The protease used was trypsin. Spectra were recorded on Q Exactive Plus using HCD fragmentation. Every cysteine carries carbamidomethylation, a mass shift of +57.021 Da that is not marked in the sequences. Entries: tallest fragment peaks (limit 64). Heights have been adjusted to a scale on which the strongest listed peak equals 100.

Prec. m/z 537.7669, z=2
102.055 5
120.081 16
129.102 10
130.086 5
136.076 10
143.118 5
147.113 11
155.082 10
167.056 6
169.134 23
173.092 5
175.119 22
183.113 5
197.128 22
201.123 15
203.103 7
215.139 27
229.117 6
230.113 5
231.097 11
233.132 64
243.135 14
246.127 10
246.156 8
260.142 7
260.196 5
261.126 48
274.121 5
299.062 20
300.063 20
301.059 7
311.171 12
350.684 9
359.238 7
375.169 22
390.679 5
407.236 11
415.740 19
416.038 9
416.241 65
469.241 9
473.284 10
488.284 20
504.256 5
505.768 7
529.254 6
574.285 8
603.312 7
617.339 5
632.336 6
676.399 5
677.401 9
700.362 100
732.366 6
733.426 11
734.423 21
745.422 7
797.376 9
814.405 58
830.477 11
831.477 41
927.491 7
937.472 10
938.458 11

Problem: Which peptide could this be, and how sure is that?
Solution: M[Oxidation]LNPDELAR
Match confidence: 0.99

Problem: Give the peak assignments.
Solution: 102.055 -> imm E | 175.119 -> y1 | 197.128 -> b2-CH4SO | 233.132 -> a2 | 246.156 -> y2 | 261.126 -> b2 | 311.171 -> b3-CH4SO | 350.684 -> y6++ | 359.238 -> y3 | 375.169 -> b3 | 488.284 -> y4 | 505.768 -> parent-CH4SO++ | 529.254 -> parent-NH3++ | 603.312 -> y5 | 700.362 -> y6 | 797.376 -> y7-NH3 | 814.405 -> y7 | 927.491 -> y8